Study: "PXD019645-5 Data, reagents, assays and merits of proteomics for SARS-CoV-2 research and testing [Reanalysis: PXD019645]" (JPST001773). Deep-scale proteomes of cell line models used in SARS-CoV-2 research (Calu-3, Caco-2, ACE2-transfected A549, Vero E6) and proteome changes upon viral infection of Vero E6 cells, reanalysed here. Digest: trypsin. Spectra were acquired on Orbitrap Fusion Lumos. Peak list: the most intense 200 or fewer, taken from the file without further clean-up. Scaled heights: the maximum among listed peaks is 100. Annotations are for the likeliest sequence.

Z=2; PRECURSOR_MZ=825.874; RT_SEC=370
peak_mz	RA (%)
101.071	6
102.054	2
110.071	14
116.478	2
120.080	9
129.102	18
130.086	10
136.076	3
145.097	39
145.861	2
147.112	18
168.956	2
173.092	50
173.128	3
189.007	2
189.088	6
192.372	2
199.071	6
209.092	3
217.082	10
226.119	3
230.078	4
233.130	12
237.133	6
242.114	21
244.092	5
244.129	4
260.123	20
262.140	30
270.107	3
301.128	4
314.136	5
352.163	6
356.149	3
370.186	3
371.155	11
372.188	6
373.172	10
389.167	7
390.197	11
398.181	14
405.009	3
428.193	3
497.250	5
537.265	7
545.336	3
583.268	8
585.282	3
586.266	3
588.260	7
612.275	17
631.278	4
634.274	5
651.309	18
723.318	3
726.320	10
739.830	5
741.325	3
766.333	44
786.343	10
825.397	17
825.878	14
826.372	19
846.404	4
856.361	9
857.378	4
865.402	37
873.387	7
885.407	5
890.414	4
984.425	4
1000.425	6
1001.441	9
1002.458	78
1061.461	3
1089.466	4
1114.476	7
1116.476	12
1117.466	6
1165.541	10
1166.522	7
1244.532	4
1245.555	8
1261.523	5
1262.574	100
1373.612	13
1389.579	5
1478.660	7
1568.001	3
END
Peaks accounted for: 1262.574 (y10), 1002.458 (y8), 173.092 (b2), 766.333 (y6), 145.097 (a2), 865.402 (y7), 262.140 (y2), 242.114 (b3-H2O), 260.123 (b3), 651.309 (y5), 129.102 (y1-H2O), 147.112 (y1), 612.275 (PYHVD internal), 398.181 (PYH internal), 110.071 (immonium H), 1373.612 (y11-H2O), 371.155 (b4-H2O), 390.197 (y3), 786.343 (b7), 373.172 (y3-NH3), 726.320 (PYHVDN internal), 217.082 (SE internal), 130.086 (y1-NH3), 120.080 (immonium F), 1245.555 (y10-NH3), 583.268 (y9 2+), 389.167 (b4), 537.265 (y4), 1114.476 (b10), 1478.660 (y12), 101.071 (immonium Q), 372.188 (y3-H2O), 1000.425 (b9), 189.088 (SE-CO internal), 199.071 (SE-H2O internal), 237.133 (HV internal), 352.163 (HVD internal), 739.830 (y12 2+), 497.250 (PYHV internal), 244.092 (QD internal), 634.274 (y5-NH3), 885.407 (b8), 314.136 (SEP internal), 301.128 (YH internal), 244.129 (y2-H2O), 1244.532 (b11-NH3), 230.078 (DN internal), 631.278 (b11 2+), 136.076 (immonium Y), 102.054 (immonium E)
Ranked matches:
  TASEPYHVDNFQDK (near certain)
PTMs: none; Chemical formula: C72H103N19O26; Calculated monoisotopic mass: 1649.7322 Da; Precursor neutral mass: 1649.733 Da